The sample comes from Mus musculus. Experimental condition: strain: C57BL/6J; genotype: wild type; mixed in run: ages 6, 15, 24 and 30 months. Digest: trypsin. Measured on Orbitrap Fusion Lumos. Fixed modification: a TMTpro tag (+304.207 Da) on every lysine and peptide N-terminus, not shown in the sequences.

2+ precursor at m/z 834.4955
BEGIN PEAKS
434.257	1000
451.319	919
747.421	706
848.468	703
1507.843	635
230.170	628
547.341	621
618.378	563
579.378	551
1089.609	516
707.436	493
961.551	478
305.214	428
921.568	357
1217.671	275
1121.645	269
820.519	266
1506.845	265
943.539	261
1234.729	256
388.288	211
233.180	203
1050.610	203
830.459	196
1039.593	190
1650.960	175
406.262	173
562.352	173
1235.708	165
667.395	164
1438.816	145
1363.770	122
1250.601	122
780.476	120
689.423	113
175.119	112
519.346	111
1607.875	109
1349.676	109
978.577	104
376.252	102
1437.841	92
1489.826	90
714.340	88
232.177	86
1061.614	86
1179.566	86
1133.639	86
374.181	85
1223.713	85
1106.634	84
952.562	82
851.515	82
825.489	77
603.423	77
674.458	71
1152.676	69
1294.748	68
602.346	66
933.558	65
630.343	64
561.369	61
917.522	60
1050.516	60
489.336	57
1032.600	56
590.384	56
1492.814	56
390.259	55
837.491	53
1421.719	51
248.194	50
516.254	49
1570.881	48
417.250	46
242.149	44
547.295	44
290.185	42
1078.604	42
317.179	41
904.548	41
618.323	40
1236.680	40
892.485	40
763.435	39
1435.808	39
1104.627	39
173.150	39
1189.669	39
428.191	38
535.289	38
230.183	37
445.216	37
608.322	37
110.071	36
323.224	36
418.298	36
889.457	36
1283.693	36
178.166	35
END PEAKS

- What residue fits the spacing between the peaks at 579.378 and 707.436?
  Peak-to-peak difference 128.058; matches glutamine (Q), residue mass 128.059.

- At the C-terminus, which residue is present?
  K (lysine).

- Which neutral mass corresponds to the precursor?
  The calculation (m/z − 1.00728) × 2 returns 1666.976 Da.

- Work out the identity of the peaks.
  * 242.149 = int(LQ)
* 305.214 = whole tag
* 406.262 = a1
* 434.257 = b1
* 451.319 = y1
* 519.346 = a2
* 547.341 = b2
* 561.369 = y2-H2O
* 562.352 = y2-NH3
* 579.378 = y2
* 590.384 = a3
* 618.378 = b3
* 689.423 = y3-H2O
* 707.436 = y3
* 747.421 = b4
* 820.519 = y4
* 825.489 = prec-H2O(2+)
* 830.459 = b5-H2O
* 848.468 = b5
* 904.548 = y5-NH3
* 921.568 = y5
* 933.558 = a6
* 943.539 = b6-H2O
* 961.551 = b6
* 1032.600 = y6-H2O
* 1050.610 = y6
* 1061.614 = a7
* 1089.609 = b7
* 1104.627 = y7-NH3
* 1121.645 = y7
* 1189.669 = a8
* 1217.671 = b8
* 1234.729 = y8

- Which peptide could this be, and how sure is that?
  ELAETLQQK (prob. 0.99)

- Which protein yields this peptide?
  Putative peptidyl-tRNA hydrolase PTRHD1 (Ptrhd1, D3Z4S3), residues 93 to 101.

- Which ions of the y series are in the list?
  y1, y2, y3, y4, y5, y6, y7 and y8.

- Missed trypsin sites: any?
  Count: 0.